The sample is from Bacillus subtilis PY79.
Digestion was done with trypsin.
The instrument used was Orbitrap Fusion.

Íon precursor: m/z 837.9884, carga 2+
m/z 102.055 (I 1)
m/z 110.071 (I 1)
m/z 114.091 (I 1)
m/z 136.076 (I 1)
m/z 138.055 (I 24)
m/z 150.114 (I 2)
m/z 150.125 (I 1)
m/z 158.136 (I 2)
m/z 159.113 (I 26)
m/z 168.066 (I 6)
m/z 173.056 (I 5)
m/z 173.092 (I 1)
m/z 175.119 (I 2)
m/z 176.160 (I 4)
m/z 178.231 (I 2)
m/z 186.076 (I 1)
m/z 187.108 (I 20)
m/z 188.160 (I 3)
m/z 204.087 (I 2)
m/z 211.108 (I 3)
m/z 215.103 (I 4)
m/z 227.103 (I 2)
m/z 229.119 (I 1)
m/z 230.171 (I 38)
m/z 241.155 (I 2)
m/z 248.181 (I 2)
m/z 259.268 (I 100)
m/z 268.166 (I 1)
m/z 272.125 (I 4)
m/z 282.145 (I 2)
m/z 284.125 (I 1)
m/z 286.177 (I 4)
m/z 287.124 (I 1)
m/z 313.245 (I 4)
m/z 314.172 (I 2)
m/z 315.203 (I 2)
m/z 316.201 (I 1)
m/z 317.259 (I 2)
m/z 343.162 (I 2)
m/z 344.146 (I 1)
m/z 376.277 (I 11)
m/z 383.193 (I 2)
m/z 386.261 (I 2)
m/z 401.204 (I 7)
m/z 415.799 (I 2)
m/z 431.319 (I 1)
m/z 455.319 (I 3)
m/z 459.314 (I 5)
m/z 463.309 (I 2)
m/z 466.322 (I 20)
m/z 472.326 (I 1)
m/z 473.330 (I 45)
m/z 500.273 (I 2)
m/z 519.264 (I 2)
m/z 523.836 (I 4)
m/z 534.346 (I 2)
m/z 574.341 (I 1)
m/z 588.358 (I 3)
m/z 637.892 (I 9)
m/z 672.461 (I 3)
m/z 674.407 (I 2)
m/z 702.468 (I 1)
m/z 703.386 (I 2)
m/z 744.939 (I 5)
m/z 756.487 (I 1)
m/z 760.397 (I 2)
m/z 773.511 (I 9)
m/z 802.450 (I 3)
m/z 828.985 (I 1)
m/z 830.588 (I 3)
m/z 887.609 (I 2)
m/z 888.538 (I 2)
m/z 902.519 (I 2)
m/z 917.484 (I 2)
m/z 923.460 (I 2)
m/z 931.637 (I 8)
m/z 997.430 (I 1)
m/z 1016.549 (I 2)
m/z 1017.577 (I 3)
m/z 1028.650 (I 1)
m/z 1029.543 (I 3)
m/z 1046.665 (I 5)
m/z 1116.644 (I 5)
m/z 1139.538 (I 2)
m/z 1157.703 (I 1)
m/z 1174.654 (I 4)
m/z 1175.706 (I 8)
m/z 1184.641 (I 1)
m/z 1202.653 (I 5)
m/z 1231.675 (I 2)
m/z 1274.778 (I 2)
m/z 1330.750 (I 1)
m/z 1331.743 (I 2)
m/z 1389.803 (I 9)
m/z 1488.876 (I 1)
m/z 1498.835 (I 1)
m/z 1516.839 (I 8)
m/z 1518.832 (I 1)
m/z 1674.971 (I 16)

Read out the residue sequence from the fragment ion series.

In neutral form, the 2+ precursor at m/z 837.9884 has a mass of 1673.962 Da.

y ladder as read from the C-terminus, with water plus a proton (19.018) as the base:
y1 376.277: +357.259 = K(+229.16)
y2 473.330: +97.053 = P
y3 830.588: +357.258 = K(+229.16)
y4 931.637: +101.049 = T
y5 1046.665: +115.028 = D
y6 1175.706: +129.041 = E
y7 1274.778: +99.072 = V
y8 1389.803: +115.025 = D
y9 1488.876: +99.073 = V
Final y -> MH+: 186.09 = tentatively W, or S + V, order unknown

b ions, from the N-terminus, starting at a proton (1.007):
b2 187.108: +186.101 = tentatively S + V, order unknown
b3 286.177: +99.069 = V
b4 401.204: +115.027 = D
b5 500.273: +99.069 = V
b? 1202.653: +702.380 = a gap (residues unknown)
From the final b ion to the full peptide (MH+, water subtracted): 454.31 = tentatively K(+229.16) + P, order unknown

Together the steps give {186.101}VDVEDTK[TMT6plex]PK[TMT6plex], with each open stretch written as its mass.

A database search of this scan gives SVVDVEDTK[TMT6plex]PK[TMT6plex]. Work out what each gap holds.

- SV: calculated 186.100, observed 186.101
Total: 1673.961 Da calculated, 1673.962 Da from the precursor.

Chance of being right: 99%
Annotation: 102.055 (E immonium) | 159.113 (a2) | 187.108 (b2) | 230.171 (cleaved tag) | 268.166 (b3-H2O) | 286.177 (b3) | 314.172 (int(VVD)) | 344.146 (int(DVE)) | 376.277 (y1) | 383.193 (b4-H2O) | 401.204 (b4) | 455.319 (y2-H2O) | 473.330 (y2) | 500.273 (b5) | 523.836 (y5^2) | 574.341 (int(DTK[TMT6plex])) | 588.358 (y6^2) | 637.892 (y7^2) | 703.386 (int(EDTK[TMT6plex])) | 744.939 (y9^2) | 828.985 (p-H2O^2) | 830.588 (y3) | 931.637 (y4) | 1028.650 (y5-H2O) | 1046.665 (y5) | 1157.703 (y6-H2O) | 1174.654 (a9) | 1175.706 (y6) | 1184.641 (b9-H2O) | 1202.653 (b9) | 1274.778 (y7) | 1389.803 (y8) | 1488.876 (y9) | 1674.971 (p)